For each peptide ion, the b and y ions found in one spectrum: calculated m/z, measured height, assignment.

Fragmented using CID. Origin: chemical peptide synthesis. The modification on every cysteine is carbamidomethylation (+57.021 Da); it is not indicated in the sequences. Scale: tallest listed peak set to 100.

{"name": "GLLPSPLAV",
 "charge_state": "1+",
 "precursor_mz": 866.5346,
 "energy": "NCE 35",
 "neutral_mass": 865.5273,
 "mzs": [399.260,468.282,565.334,583.345,678.419,696.429,749.456],
 "intensities": [22,2,9,100,21,15,48],
 "ann": ["y4+","b5+","b6+","y6+","b7+","y7+","b8+"]}

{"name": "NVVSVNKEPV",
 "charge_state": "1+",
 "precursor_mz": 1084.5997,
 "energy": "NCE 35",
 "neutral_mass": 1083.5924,
 "mzs": [499.287,586.320,613.330,741.425,772.420,870.468,871.488,967.521,970.557],
 "intensities": [1,3,2,6,4,100,4,2,1],
 "ann": ["b5+","y5+","b6+","b7+","y7+","b8+","y8+","b9+","y9+"]}

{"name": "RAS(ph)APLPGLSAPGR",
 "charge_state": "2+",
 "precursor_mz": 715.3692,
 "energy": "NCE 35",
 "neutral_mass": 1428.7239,
 "mzs": [228.146,329.193,387.189,395.144,400.230,466.181,472.242,482.782,487.262,518.301,551.276,563.234,599.803,600.346,601.800,628.313,637.319,657.368,676.318,754.421,830.392,867.505,943.476,964.557,1030.508,1035.595,1101.545,1202.593,1255.620,1273.630],
 "intensities": [15,19,1,2,12,7,1,2,14,2,2,2,2,6,47,4,4,62,64,65,2,3,9,100,2,71,10,23,2,2],
 "ann": ["b2+","y3+","b7++","b3+","y4+","b4+","b9++","y10++","y5+","y11++","b11++","b5+","b12++","y6+","y12++","b13++","y13++","y7+","b6+","y8+","b8+","y9+","b9+","y10+","b10+","y11+","b11+","y12+","b13+","y13+"]}

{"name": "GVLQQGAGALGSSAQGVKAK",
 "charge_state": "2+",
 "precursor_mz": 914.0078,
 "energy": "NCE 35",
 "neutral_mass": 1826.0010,
 "mzs": [346.245,398.240,445.313,502.335,523.304,526.298,583.320,587.333,630.393,651.362,654.357,701.430,711.378,715.392,779.421,782.416,788.462,805.436,835.963,840.955,875.495,885.497,895.500,932.516,952.521,1039.553,1045.600,1116.637,1126.585,1173.659,1197.622,1244.696,1301.717,1325.681,1382.702,1429.776,1481.771,1557.834,1609.866,1680.903],
 "intensities": [14,5,2,18,2,9,4,4,8,4,10,13,5,10,23,14,21,2,65,5,24,5,23,100,5,4,65,25,3,80,4,28,78,8,2,19,15,4,4,1],
 "ann": ["y3+","b4+","y4+","y5+","y11++","b5+","b6+","y13++","y6+","y15++","b7+","y7+","b8+","y16++","y17++","b9+","y8+","b18++","y18++","b19++","y9+","y19++","b10+","y10+","b11+","b12+","y11+","y12+","b13+","y13+","b14+","y14+","y15+","b15+","b16+","y16+","b17+","y17+","b18+","b19+"]}

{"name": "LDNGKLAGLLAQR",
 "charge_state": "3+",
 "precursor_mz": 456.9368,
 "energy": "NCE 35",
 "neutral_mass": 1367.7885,
 "mzs": [175.119,187.611,229.118,244.153,300.695,303.178,321.184,329.206,343.161,356.703,364.724,374.215,385.214,400.183,421.266,441.756,485.314,487.299,498.298,513.825,528.278,533.816,570.846,597.846,600.383,628.359,641.362,657.404,712.399,728.441,769.420,882.504],
 "intensities": [5,2,16,19,7,20,2,7,5,14,5,100,6,4,4,65,3,66,60,2,9,14,7,9,7,25,12,17,11,6,9,16],
 "ann": ["y1+","y3++","b2+","y4++","y5++","y2+","b6++","y6++","b3+","b7++","y7++","y3+","b8++","b4+","y8++","b9++","y9++","y4+","b10++","y10++","b5+","b11++","y11++","b12++","y5+","y12++","b6+","y6+","b7+","y7+","b8+","b9+"]}

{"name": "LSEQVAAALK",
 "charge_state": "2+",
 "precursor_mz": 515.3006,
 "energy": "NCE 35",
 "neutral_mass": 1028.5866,
 "mzs": [147.113,201.123,260.197,330.166,331.234,350.721,402.271,415.243,458.225,458.759,473.308,557.293,572.377,628.330,699.367,700.435,770.404,829.478,883.488],
 "intensities": [3,36,17,19,42,2,40,63,15,5,57,27,36,16,15,51,15,100,38],
 "ann": ["y1+","b2+","y2+","b3+","y3+","y7++","y4+","y8++","b4+","y9++","y5+","b5+","y6+","b6+","b7+","y7+","b8+","y8+","b9+"]}

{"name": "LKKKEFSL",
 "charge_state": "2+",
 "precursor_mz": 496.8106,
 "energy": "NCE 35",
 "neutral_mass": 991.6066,
 "mzs": [219.134,242.186,366.202,370.281,376.221,387.747,431.263,440.269,623.340,627.419,751.435,774.487,861.519,879.530],
 "intensities": [9,20,4,4,2,6,58,63,24,4,100,10,3,7],
 "ann": ["y2+","b2+","y3+","b3+","y6++","b6++","b7++","y7++","y5+","b5+","y6+","b6+","b7+","y7+"]}

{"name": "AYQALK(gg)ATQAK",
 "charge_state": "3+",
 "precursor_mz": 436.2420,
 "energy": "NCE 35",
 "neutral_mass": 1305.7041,
 "mzs": [147.113,218.150,224.132,235.108,259.650,346.208,363.166,380.719,395.216,430.735,447.256,472.780,481.259,518.293,536.809,545.288,547.287,580.807,618.341,760.431,860.462],
 "intensities": [2,6,1,26,3,6,24,100,35,78,27,49,3,75,91,14,37,4,23,1,1],
 "ann": ["y1+","y2+","y4++","b2+","y5++","y3+","b3+","y6++","b6++","b7++","y4+","y8++","b8++","y5+","y9++","b9++","b5+","b10++","y10++","y6+","b7+"]}

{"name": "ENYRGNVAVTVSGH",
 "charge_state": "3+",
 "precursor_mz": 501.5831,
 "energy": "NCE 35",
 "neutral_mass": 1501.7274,
 "mzs": [244.093,250.627,282.132,300.130,335.680,367.664,385.214,399.199,407.156,417.199,442.235,452.717,470.746,548.797,552.775,563.257,599.315,602.309,620.279,630.328,670.352,687.350,734.322,769.420,833.390,904.427,1003.496],
 "intensities": [2,8,2,21,11,2,8,4,1,29,5,45,6,2,22,2,100,1,1,6,32,3,4,2,8,15,5],
 "ann": ["b2+","y5++","b4++","y3+","y7++","b6++","y8++","y4+","b3+","b7++","y9++","b8++","y10++","y11++","b10++","b4+","y6+","b11++","b5+","y12++","y7+","y13++","b6+","y8+","b7+","b8+","b9+"]}

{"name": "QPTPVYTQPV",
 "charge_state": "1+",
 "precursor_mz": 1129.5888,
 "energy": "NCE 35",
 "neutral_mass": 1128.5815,
 "mzs": [343.198,523.287,607.309,686.351,787.398,803.430,904.477,915.457,1012.510],
 "intensities": [4,6,18,10,12,35,20,100,12],
 "ann": ["y3+","b5+","y5+","b6+","b7+","y7+","y8+","b8+","b9+"]}

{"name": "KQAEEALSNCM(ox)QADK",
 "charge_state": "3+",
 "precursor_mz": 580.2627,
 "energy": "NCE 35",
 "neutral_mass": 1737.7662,
 "mzs": [262.140,304.639,328.198,329.164,333.177,384.654,385.706,429.222,441.676,457.241,461.235,485.192,486.243,541.734,566.259,586.283,608.271,639.776,641.774,657.320,703.806,706.295,739.324,741.814,768.302,770.404,796.838,805.843,857.436,882.344,969.376,971.479],
 "intensities": [21,2,2,6,13,14,24,28,35,5,14,78,16,22,32,7,27,22,9,55,26,2,56,4,33,66,100,2,20,32,35,9],
 "ann": ["y2+","y5++","b3+","b6++","y3+","y6++","b7++","b8++","y7++","b4+","y4+","y8++","b9++","y9++","b10++","b5+","y5+","b11++","y11++","b6+","b12++","y12++","b13++","y13++","y6+","b7+","b14++","y14++","b8+","y7+","y8+","b9+"]}

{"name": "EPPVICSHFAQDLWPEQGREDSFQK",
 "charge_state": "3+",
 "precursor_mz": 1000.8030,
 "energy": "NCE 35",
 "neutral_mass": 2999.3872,
 "mzs": [377.174,422.240,455.225,460.718,483.736,509.272,534.253,536.308,547.765,569.771,612.286,624.299,633.800,660.813,691.314,696.339,747.856,753.341,783.371,810.394,840.896,867.908,889.422,909.442,920.429,931.937,966.464,967.456,1017.973,1040.990,1046.483,1067.498,1094.522,1109.519,1124.534,1138.535,1153.035,1189.055,1223.565,1233.051,1246.569,1266.594,1289.593,1320.618,1339.127,1363.619,1381.620,1387.653,1427.648,1436.180,1494.705,1506.697,1619.781,1680.784,1734.808],
 "intensities": [4,1,1,2,2,21,2,3,5,2,4,4,1,64,3,1,6,20,3,46,5,13,9,11,11,9,8,42,2,30,5,12,9,29,6,4,35,3,6,100,19,4,38,42,14,33,8,35,19,2,2,3,4,2,1],
 "ann": ["y6++","y3+","y7++","b8++","y8++","y4+","b9++","b5+","y9++","b10++","y10++","y5+","b11++","y11++","b12++","b6+","b13++","y6+","b7+","y13++","b14++","y14++","b15++","y7+","b8+","y15++","y8+","y16++","b17++","y17++","b18++","b9+","y9+","y18++","b19++","b10+","y19++","b20++","y10+","y20++","b21++","b11+","y21++","y11+","y22++","b23++","b12+","y23++","b24++","y24++","b13+","y12+","y13+","b14+","y14+"]}

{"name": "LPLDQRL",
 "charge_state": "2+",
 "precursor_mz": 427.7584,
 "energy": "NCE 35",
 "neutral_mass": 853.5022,
 "mzs": [211.144,322.690,324.228,362.211,371.216,416.262,439.255,531.289,644.373,741.425],
 "intensities": [7,4,2,5,100,14,8,10,21,8],
 "ann": ["b2+","y5++","b3+","b6++","y6++","y3+","b4+","y4+","y5+","y6+"]}

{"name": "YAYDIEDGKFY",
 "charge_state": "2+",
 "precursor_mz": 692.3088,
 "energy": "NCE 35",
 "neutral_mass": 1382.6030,
 "mzs": [235.108,329.150,398.171,436.213,457.245,513.198,514.266,528.238,575.259,601.772,610.777,626.282,629.293,755.325,758.336,870.352,871.420,927.373,986.447,1055.468,1149.510,1202.536,1220.547],
 "intensities": [28,61,13,2,8,38,45,3,26,17,2,50,54,27,100,24,63,9,56,93,82,69,8],
 "ann": ["b2+","y2+","b3+","y7++","y3+","b4+","y4+","b9++","y9++","b10++","y10++","b5+","y5+","b6+","y6+","b7+","y7+","b8+","y8+","b9+","y9+","b10+","y10+"]}